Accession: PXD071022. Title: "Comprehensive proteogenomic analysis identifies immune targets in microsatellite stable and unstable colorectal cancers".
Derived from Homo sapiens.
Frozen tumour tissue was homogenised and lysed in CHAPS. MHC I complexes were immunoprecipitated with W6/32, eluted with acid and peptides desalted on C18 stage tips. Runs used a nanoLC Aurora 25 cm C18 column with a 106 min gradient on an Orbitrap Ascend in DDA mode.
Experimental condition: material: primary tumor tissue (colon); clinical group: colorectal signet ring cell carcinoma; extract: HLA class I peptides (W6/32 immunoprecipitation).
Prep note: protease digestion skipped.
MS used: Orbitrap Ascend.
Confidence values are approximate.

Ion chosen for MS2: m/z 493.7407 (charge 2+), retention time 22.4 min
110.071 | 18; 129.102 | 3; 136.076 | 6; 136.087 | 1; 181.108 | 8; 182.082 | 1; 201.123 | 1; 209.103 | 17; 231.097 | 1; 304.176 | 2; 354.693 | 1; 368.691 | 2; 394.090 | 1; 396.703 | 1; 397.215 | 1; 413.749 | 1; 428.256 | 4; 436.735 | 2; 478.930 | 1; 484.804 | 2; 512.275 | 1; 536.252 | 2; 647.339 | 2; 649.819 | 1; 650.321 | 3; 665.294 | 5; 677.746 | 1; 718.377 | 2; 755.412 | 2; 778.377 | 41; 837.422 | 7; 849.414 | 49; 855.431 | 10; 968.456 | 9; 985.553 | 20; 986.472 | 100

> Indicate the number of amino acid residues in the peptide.
It contains 8 residues.

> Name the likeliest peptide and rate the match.
HALERETM (confidence 99%)

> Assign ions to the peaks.
110.071 [imm H]; 181.108 [a2]; 209.103 [b2]; 231.097 [int(ET)]; 304.176 [b3-H2O]; 368.691 [b6++]; 536.252 [y4]; 665.294 [y5]; 778.377 [y6]; 837.422 [b7]; 849.414 [y7]; 986.472 [precursor]

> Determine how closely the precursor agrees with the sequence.
The expected m/z is 493.7398, making the error +1.8 ppm.